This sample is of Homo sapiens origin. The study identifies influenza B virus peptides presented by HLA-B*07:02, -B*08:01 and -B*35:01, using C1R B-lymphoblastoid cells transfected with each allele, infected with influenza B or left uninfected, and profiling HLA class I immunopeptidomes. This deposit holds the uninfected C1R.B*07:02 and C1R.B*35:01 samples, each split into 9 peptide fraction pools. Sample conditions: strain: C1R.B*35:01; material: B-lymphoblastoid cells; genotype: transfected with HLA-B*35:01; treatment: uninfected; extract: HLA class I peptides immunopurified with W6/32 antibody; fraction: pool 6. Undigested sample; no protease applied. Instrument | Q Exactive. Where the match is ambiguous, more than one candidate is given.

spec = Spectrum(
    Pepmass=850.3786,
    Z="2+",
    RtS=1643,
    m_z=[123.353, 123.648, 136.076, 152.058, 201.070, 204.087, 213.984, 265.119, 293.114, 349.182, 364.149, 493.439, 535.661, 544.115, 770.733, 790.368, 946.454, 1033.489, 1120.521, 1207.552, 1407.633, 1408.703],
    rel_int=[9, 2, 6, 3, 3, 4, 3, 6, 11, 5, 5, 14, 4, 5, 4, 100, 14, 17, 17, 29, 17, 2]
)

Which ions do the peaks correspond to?
y3+ +SRS: 349.182
y8+: 790.368
y10+ +GV: 946.454
y11+ +S: 1033.489
y12+ +S: 1120.521
y13+ +S: 1207.552
y15+ +AE: 1407.633
b2+ +YE: 293.114
b3+ +A: 364.149
a2+: 265.119
immonium Y: 136.076

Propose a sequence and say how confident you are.
YEAESSSGVPGTADSRS [firm, 99%]

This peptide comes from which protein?
Apolipoprotein B-100 (APOB, P04114), residues 56 to 72.